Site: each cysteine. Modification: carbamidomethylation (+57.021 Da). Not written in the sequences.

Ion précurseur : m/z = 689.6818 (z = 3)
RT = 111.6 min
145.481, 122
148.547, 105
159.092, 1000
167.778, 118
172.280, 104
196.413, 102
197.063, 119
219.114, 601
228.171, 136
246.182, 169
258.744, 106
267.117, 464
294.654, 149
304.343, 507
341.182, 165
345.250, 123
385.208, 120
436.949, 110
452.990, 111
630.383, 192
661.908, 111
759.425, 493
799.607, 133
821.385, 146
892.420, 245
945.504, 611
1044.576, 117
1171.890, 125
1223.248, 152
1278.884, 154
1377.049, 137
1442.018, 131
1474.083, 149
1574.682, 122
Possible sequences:
#1 YMSSGPVVAMVWEGLDVVK, probability 90%
Chemical formula: C94H147N21O27S2
Error: +0.9 ppm
Explained intensity: 53%
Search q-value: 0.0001
Order not shown by the fragments: Y1-V8, G14-D16, V18-K19
Fragment assignments:
- immonium W, 159.092
- y2-H2O, 228.171
- y2, 246.182
- a2, 267.117
- int. SGPV, 341.182
- y3, 345.250
- int. GLDV, 385.208
- y6, 630.383
- y7, 759.425
- b8, 821.385
- b9, 892.420
- y8, 945.504
- y9, 1044.576

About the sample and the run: For digestion, trypsin was used. Run on Q Exactive.